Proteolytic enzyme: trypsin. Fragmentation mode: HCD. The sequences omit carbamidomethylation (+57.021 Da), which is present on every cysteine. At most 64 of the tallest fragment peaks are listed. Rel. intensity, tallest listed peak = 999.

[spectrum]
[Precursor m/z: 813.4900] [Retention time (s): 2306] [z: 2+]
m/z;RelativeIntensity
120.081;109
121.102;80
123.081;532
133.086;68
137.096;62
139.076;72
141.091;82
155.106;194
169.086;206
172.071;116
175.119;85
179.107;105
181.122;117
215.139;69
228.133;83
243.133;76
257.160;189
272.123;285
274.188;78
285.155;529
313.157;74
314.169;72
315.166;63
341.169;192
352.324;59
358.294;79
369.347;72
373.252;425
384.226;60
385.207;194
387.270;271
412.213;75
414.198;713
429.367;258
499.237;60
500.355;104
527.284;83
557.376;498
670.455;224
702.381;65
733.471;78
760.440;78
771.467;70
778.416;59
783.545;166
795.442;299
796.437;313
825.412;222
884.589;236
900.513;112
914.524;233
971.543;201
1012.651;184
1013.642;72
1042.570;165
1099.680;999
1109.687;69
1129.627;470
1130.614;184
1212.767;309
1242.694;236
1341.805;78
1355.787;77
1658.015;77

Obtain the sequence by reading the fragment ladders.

The precursor has m/z 813.4900 and charge 2+, which gives a neutral mass of 1624.965 Da.

With water plus a proton (19.018) as the starting point, the y ladder from the C-terminus reads:
y1 175.119: +156.101 = R
y2 274.188: +99.069 = V
y3 387.270: +113.082 = L/I
y4 500.355: +113.085 = L/I
y5 557.376: +57.021 = G
y6 670.455: +113.079 = L/I
y7 783.545: +113.090 = L/I
y8 884.589: +101.044 = T
y9 1012.651: +128.062 = Q
y10 1099.680: +87.029 = S
y11 1212.767: +113.087 = L/I
y12 1341.805: +129.038 = E
From: last y ion; to: whole peptide (MH+); difference: 284.17 = maybe Q + R; order not shown

Reading the b ions from the N-terminus, with a proton (1.007) as the start:
b2 172.071: +171.064 = maybe G + N; order not shown
b3 285.155: +113.084 = L/I
b4 414.198: +129.043 = E
b5 527.284: +113.086 = L/I

Reading, N- to C-terminus: [171.064 Da]LELSQTLLGLLVR (unresolved stretches are given as masses). Mass does not tell L from I, so L stands for either.

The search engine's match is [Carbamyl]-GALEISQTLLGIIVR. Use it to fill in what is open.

[Carbamyl]-GA weighs 171.064, for the gap of 171.064.
Calculated mass 1624.951 Da; observed 1624.965 Da.

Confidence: 0.90
Fragment ions: 172.07 b2, 175.12 y1, 215.14 int. TL, 243.13 int. LE, 257.16 a3, 274.19 y2, 285.16 b3, 314.17 int. ALE, 387.27 y3, 414.20 b4, 500.36 y4, 527.28 b5, 557.38 y5, 670.46 y6, 783.55 y7, 825.41 b8-H2O, 884.59 y8, 1012.65 y9, 1099.68 y10, 1212.77 y11, 1341.81 y12